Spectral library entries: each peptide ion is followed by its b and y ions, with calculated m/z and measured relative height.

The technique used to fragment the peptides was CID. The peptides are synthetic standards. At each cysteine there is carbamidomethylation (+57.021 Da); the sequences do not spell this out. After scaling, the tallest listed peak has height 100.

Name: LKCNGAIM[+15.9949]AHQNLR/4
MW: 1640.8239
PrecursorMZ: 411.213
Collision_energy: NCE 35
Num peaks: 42
175.119 2 y1
223.126 1 y5³⁺
242.186 2 b2
258.634 1 b4²⁺
265.656 1 y4²⁺
287.144 1 b5²⁺
288.203 1 y2
295.817 1 y7³⁺
322.663 5 b6²⁺
333.512 14 y8³⁺
334.185 10 y5²⁺
357.191 8 y9³⁺
369.704 9 y6²⁺
371.516 2 b10³⁺
376.198 2 y10³⁺
379.205 4 b7²⁺
402.217 20 b3
402.246 20 y3
414.202 1 b11³⁺
414.212 1 y11³⁺
443.222 32 y7²⁺
452.217 1 b12³⁺
467.556 19 y12³⁺
488.241 1 b9²⁺
489.911 1 b13³⁺
499.764 100 y8²⁺
510.254 45 y13³⁺
516.260 2 b4
530.305 4 y4
535.282 16 y9²⁺
563.793 5 y10²⁺
573.281 1 b5
620.800 1 b11²⁺
620.814 1 y11²⁺
644.318 4 b6
667.363 1 y5
677.821 1 b12²⁺
700.830 2 y12²⁺
734.363 1 b13²⁺
738.401 1 y6
757.403 1 b7
885.436 1 y7

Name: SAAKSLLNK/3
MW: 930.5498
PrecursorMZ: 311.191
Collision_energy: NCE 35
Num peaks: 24
131.081 16 y2²⁺
147.113 1 y1
159.076 14 b2
179.608 1 b4²⁺
187.624 1 y3²⁺
223.124 1 b5²⁺
230.114 1 b3
244.166 1 y4²⁺
261.156 3 y2
279.666 1 b6²⁺
287.682 1 y5²⁺
336.208 1 b7²⁺
351.729 2 y6²⁺
358.208 1 b4
374.240 7 y3
387.248 100 y7²⁺
393.229 1 b8²⁺
422.766 20 y8²⁺
445.241 1 b5
487.324 1 y4
558.325 1 b6
574.356 3 y5
671.409 1 b7
702.451 1 y6

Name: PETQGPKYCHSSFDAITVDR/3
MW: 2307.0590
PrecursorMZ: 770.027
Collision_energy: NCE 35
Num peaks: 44
227.103 8 b2
290.146 4 y2
302.177 1 y5²⁺
328.150 18 b3
389.214 9 y3
395.209 3 y7²⁺
451.224 3 b8²⁺
456.209 16 b4
468.743 2 y8²⁺
490.262 46 y4
512.259 7 y9²⁺
513.230 10 b5
531.240 5 b9²⁺
599.769 77 b10²⁺
603.346 39 y5
610.283 6 b6
624.304 16 y11²⁺
643.285 66 b11²⁺
674.383 100 y6
686.801 39 b12²⁺
704.320 15 y12²⁺
738.378 37 b7
785.851 9 y13²⁺
789.410 66 y7
817.849 88 b14²⁺
849.899 7 y14²⁺
853.367 58 b15²⁺
901.441 20 b8
926.936 89 y16²⁺
936.479 59 y8
960.433 12 b17²⁺
990.965 7 y17²⁺
1009.967 9 b18²⁺
1023.511 100 y9
1061.472 19 b9
1106.010 8 y19²⁺
1110.543 100 y10
1198.531 11 b10
1247.601 6 y11
1285.563 1 b11
1372.595 1 b12
1407.632 2 y12
1570.695 1 y13
1634.690 1 b14

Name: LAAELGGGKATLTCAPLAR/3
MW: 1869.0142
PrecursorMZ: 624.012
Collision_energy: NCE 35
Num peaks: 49
175.119 1 y1
180.124 1 y3²⁺
185.128 3 b2
228.650 2 y4²⁺
246.156 1 y2
256.166 3 b3
264.169 1 y5²⁺
344.184 4 y6²⁺
359.240 1 y3
385.208 18 b4
394.708 16 y7²⁺
399.229 1 b9²⁺
434.748 1 b10²⁺
451.250 6 y8²⁺
456.293 44 y4
485.272 5 b11²⁺
498.292 25 b5
501.774 2 y9²⁺
527.330 38 y5
537.292 2 y10²⁺
541.814 11 b12²⁺
555.314 9 b6
592.338 12 b13²⁺
601.340 6 y11²⁺
612.335 19 b7
658.361 27 y13²⁺
669.357 3 b8
672.353 12 b14²⁺
686.872 67 y14²⁺
687.361 100 y6
707.872 20 b15²⁺
743.414 40 y15²⁺
756.398 2 b16²⁺
788.408 26 y7
797.452 2 b9
807.935 17 y16²⁺
812.940 2 b17²⁺
843.454 34 y17²⁺
848.459 5 b18²⁺
868.489 4 b10
878.972 2 y18²⁺
901.492 4 y8
969.536 8 b11
1002.540 1 y9
1073.577 1 y10
1082.620 8 b12
1183.668 2 b13
1201.672 1 y11
1414.736 1 b15

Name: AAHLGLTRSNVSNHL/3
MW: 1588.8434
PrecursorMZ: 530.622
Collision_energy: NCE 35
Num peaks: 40
192.106 1 y3²⁺
197.116 1 b4²⁺
269.161 4 y2
280.140 40 b3
282.169 1 b6²⁺
285.156 1 y5²⁺
342.177 1 y6²⁺
383.204 1 y3
385.693 1 y7²⁺
393.224 26 b4
410.743 6 b8²⁺
450.246 5 b5
454.259 2 b9²⁺
463.744 5 y8²⁺
470.236 4 y4
511.281 7 b10²⁺
514.268 12 y9²⁺
560.815 8 b11²⁺
563.330 6 b6
569.304 3 y5
570.810 7 y10²⁺
599.320 100 y11²⁺
604.331 4 b12²⁺
655.862 63 y12²⁺
661.352 14 b13²⁺
664.378 3 b7
683.347 3 y6
724.392 19 y13²⁺
729.882 20 b14²⁺
759.910 1 y14²⁺
770.379 3 y7
820.479 1 b8
907.511 1 b9
926.480 1 y8
1021.554 1 b10
1027.528 1 y9
1120.622 1 b11
1197.633 1 y11
1207.654 1 b12
1321.697 1 b13

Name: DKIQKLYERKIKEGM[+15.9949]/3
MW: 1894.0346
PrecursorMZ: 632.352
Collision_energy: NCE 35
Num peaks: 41
179.110 1 b3²⁺
223.075 2 y2
243.140 1 b4²⁺
244.129 7 b2
297.152 1 y5²⁺
307.187 1 b5²⁺
352.117 1 y3
357.213 10 b3
361.199 1 y6²⁺
439.250 6 y7²⁺
445.261 1 b7²⁺
480.212 6 y4
485.272 2 b4
503.771 3 y8²⁺
509.782 2 b8²⁺
585.303 11 y9²⁺
587.833 21 b9²⁺
593.296 4 y5
613.367 7 b5
641.845 13 y10²⁺
651.880 5 b10²⁺
705.892 33 y11²⁺
708.422 8 b11²⁺
721.391 4 y6
726.451 2 b6
769.922 64 y12²⁺
772.470 12 b12²⁺
826.464 100 y13²⁺
836.991 9 b13²⁺
865.502 11 b14²⁺
877.492 2 y7
889.514 1 b7
890.511 2 y14²⁺
1006.535 1 y8
1018.557 2 b8
1169.598 1 y9
1174.658 1 b9
1282.682 1 y10
1302.753 1 b10
1410.777 1 y11
1415.837 1 b11

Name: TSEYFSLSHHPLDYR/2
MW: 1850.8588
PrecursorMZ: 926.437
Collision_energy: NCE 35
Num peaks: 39
318.130 1 b3
338.182 78 y2
453.209 5 y3
469.236 1 y7²⁺
481.193 2 b4
512.752 1 y8²⁺
526.738 1 b9²⁺
566.293 2 y4
569.294 1 y9²⁺
595.267 1 b10²⁺
612.810 4 y10²⁺
628.261 2 b5
643.794 1 b11²⁺
663.346 90 y5
686.344 6 y11²⁺
700.336 1 b12²⁺
715.293 2 b6
757.849 1 b13²⁺
767.875 17 y12²⁺
800.405 56 y6
828.377 3 b7
832.397 7 y13²⁺
839.381 1 b14²⁺
875.913 4 y14²⁺
915.409 1 b8
937.464 23 y7
1024.496 54 y8
1052.468 17 b9
1137.580 13 y9
1189.527 70 b10
1224.612 21 y10
1286.580 1 b11
1371.680 7 y11
1399.664 6 b12
1514.691 100 b13
1534.744 1 y12
1663.786 1 y13
1677.754 5 b14
1750.818 1 y14

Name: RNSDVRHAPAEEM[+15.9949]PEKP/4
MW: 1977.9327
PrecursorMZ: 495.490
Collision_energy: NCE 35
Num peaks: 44
187.108 1 y3²⁺
235.634 14 y4²⁺
237.109 1 b4²⁺
243.465 1 b6³⁺
244.166 9 y2
289.151 1 b7³⁺
309.152 10 y5²⁺
345.181 3 b9³⁺
358.183 1 b3
364.694 3 b6²⁺
368.860 7 b10³⁺
373.673 11 y6²⁺
411.874 30 b11³⁺
417.861 2 y11³⁺
433.223 7 b7²⁺
454.888 57 b12³⁺
468.742 34 b8²⁺
470.261 81 y4
473.210 100 b4
502.917 17 y13³⁺
503.900 30 b13³⁺
517.268 2 b9²⁺
522.239 8 y9²⁺
536.251 2 b14³⁺
552.786 20 b10²⁺
557.758 5 y10²⁺
570.270 5 y15³⁺
579.265 45 b15³⁺
608.284 1 y16³⁺
617.296 57 y5
617.308 57 b11²⁺
621.964 95 b16³⁺
626.287 1 y11²⁺
681.829 28 b12²⁺
704.338 1 y12²⁺
728.380 4 b6
746.339 8 y6
755.347 35 b13²⁺
811.386 1 y14²⁺
854.902 1 y15²⁺
868.394 21 b15²⁺
875.382 2 y7
911.923 1 y16²⁺
946.419 1 y8

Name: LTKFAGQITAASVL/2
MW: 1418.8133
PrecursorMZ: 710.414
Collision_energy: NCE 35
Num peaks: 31
215.139 1 b2
231.170 8 y2
318.202 12 y3
343.234 10 b3
389.239 8 y4
430.255 12 b8²⁺
460.277 10 y5
490.302 8 b4
516.298 6 b10²⁺
551.816 7 b11²⁺
561.324 49 y6
561.340 49 b5
595.332 24 b12²⁺
603.348 4 y12²⁺
618.361 16 b6
644.867 100 b13²⁺
653.872 7 y13²⁺
674.408 20 y7
746.420 43 b7
802.467 4 y8
859.488 65 y9
859.504 65 b8
930.525 5 y10
960.551 28 b9
1031.588 30 b10
1077.594 9 y11
1102.625 60 b11
1189.658 23 b12
1205.689 4 y12
1288.726 2 b13
1306.737 1 y13

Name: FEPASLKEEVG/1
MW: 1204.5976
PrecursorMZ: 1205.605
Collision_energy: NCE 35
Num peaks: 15
374.171 1 b3
433.193 1 y4
445.208 1 b4
532.240 1 b5
561.288 8 y5
645.324 9 b6
674.372 3 y6
761.404 6 y7
773.419 3 b7
832.441 1 y8
902.462 17 b8
929.494 42 y9
1031.504 41 b9
1058.536 1 y10
1130.573 100 b10

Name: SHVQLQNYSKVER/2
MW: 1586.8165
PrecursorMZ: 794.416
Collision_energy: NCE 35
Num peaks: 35
225.098 11 b2
304.162 9 y2
324.167 49 b3
347.188 2 b6²⁺
391.214 1 y6²⁺
403.230 14 y3
404.209 2 b7²⁺
448.235 1 y7²⁺
452.225 27 b4
485.741 1 b8²⁺
512.265 2 y8²⁺
529.257 1 b9²⁺
531.325 14 y4
565.309 30 b5
568.807 8 y9²⁺
593.304 1 b10²⁺
618.357 32 y5
632.836 10 y10²⁺
642.838 1 b11²⁺
682.370 71 y11²⁺
693.368 20 b6
707.360 4 b12²⁺
750.900 22 y12²⁺
781.420 27 y6
807.411 7 b7
895.463 63 y7
970.474 19 b8
1023.522 90 y8
1057.506 9 b9
1136.606 74 y9
1185.601 10 b10
1264.664 100 y10
1284.670 6 b11
1363.733 39 y11
1413.712 17 b12